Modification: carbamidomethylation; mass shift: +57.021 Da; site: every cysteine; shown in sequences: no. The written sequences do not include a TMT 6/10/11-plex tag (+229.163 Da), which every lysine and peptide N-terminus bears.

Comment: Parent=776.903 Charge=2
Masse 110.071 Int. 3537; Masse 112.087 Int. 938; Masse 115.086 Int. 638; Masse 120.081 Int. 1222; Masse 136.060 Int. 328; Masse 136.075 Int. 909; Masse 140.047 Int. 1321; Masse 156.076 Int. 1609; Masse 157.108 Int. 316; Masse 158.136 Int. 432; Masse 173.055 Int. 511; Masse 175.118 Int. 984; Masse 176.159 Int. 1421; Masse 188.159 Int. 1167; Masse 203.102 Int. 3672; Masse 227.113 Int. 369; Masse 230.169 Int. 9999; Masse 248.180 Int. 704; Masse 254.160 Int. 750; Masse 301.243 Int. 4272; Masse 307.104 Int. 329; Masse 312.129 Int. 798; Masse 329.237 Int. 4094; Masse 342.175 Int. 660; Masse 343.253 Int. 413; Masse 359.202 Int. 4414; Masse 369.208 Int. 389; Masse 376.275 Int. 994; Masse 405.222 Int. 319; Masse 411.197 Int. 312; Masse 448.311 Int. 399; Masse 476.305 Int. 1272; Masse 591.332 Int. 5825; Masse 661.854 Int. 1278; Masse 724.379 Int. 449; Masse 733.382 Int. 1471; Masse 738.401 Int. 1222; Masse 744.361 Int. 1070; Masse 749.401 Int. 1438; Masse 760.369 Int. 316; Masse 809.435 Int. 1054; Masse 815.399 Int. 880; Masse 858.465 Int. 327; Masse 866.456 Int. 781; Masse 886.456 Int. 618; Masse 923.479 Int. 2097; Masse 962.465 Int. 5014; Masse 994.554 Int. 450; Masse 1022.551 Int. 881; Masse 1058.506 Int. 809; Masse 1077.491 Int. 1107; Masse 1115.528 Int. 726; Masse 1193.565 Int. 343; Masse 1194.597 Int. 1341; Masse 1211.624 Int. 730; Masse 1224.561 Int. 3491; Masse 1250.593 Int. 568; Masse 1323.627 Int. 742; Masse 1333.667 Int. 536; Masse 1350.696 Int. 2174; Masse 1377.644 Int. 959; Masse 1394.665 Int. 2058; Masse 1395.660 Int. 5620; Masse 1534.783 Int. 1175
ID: VFDFAGGVGDRPS 0.99
Explained intensity: 62%
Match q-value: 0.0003
Species: Nematostella vectensis
Observed mass: 1551.791 Da
Order taken from the database: G9-D10
Explained peaks: Imm-R-NH3 at 112.087, Imm-F at 120.081, internal-GD at 173.055, y2 at 203.102, whole tag at 230.169, internal-RP at 254.160, a1 at 301.243, b1 at 329.237, y3-NH3 at 342.175, y3 at 359.202, a2 at 448.311, b2 at 476.305, b3 at 591.332, b12 2+ at 724.379, b4 at 738.401, y8 at 744.361, b5 at 809.435, y9 at 815.399, b6 at 866.456, b7 at 923.479, y10 at 962.465, a8 at 994.554, b8 at 1022.551, y11 at 1077.491, b10 at 1194.597, y12 at 1224.561, b11-NH3 at 1333.667, b11 at 1350.696

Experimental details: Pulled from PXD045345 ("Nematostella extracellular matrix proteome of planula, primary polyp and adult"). In terms of species, the sample is from Nematostella vectensis. Digestion: trypsin. Instrument = Q Exactive.